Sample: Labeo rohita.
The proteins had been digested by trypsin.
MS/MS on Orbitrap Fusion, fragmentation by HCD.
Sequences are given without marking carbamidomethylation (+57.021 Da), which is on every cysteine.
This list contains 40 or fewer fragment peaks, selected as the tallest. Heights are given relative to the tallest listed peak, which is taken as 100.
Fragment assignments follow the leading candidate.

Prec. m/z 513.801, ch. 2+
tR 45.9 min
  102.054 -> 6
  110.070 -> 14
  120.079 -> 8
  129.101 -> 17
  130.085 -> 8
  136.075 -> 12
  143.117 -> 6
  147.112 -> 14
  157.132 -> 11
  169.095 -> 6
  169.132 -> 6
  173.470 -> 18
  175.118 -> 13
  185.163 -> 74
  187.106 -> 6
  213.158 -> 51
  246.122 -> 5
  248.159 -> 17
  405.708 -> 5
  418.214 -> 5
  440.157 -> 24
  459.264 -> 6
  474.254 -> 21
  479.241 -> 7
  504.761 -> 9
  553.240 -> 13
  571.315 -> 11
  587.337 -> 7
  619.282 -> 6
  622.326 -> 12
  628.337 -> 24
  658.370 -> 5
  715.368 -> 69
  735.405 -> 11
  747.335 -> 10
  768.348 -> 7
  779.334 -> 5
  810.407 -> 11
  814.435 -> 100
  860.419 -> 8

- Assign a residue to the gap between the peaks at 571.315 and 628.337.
  The residue mass of glycine (G) is 57.021, which matches the gap of 57.022.

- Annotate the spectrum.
  175.118 y1 +R; 571.315 y5; 628.337 y6 +G; 715.368 y7 +S; 814.435 y8 +V; 213.158 b2 +VI; 185.163 a2; 169.095 int(VS-H2O); 187.106 int(VS); 102.054 Imm-E

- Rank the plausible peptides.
  VIVSGPGLER
Match confidence: 99%

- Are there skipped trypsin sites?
  None present.